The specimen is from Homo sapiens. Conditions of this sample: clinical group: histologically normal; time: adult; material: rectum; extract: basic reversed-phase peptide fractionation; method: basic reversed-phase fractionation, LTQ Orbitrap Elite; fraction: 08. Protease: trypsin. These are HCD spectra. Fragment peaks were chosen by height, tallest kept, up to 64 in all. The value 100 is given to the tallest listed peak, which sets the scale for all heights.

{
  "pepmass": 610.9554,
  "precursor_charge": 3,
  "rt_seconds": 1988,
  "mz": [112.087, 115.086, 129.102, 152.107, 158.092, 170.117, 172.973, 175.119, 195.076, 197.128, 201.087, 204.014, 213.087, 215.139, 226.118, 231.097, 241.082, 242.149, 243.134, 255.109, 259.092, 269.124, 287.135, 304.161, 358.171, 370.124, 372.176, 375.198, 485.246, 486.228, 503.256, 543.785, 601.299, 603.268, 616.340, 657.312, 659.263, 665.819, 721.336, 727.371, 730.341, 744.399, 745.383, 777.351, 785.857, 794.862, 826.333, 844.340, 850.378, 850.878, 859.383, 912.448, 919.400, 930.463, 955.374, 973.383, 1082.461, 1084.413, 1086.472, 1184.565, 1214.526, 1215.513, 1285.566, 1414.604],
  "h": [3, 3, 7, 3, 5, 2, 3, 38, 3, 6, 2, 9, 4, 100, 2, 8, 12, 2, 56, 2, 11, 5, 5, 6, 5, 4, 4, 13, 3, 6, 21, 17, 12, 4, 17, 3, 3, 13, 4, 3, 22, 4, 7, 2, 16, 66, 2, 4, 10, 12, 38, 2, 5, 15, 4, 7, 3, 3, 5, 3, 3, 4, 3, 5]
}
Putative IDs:
1. LEEEEDRGQQ(+0.98)LQAER (90%)
2. LEEEEDRGQ(+0.98)QLQAER (10%)
Error: +2.8 ppm; Organism: Homo sapiens; Neutral mass: 1829.844 Da; Order not fixed by the main ion series: G8-Q9
Peak annotations, taking the likeliest candidate: [(175.119, "y1 +R"), (304.161, "y2 +E"), (375.198, "y3 +A"), (503.256, "y4 +Q"), (616.340, "y5 +L"), (745.383, "y6 +Q(+0.98)"), (930.463, "y8 +GQ"), (543.785, "y9++ +R"), (601.299, "y10++ +D"), (665.819, "y11++ +E"), (730.341, "y12++ +E"), (794.862, "y13++ +E"), (859.383, "y14++ +E"), (243.134, "b2 +LE"), (372.176, "b3 +E"), (1086.472, "b9"), (1215.513, "b10 +Q(+0.98)"), (158.092, "y1-NH3"), (287.135, "y2-NH3"), (358.171, "y3-NH3"), (485.246, "y4-H2O"), (486.228, "y4-NH3"), (727.371, "y6-H2O"), (912.448, "y8-H2O"), (1184.565, "y10-NH3"), (657.312, "y11-NH3++"), (721.336, "y12-H2O++"), (785.857, "y13-H2O++"), (850.378, "y14-H2O++"), (850.878, "y14-NH3++"), (215.139, "a2"), (201.087, "internal AE"), (231.097, "internal EE-CO"), (241.082, "internal EE-H2O"), (242.149, "internal LQ"), (259.092, "internal EE"), (112.087, "imm R-NH3")]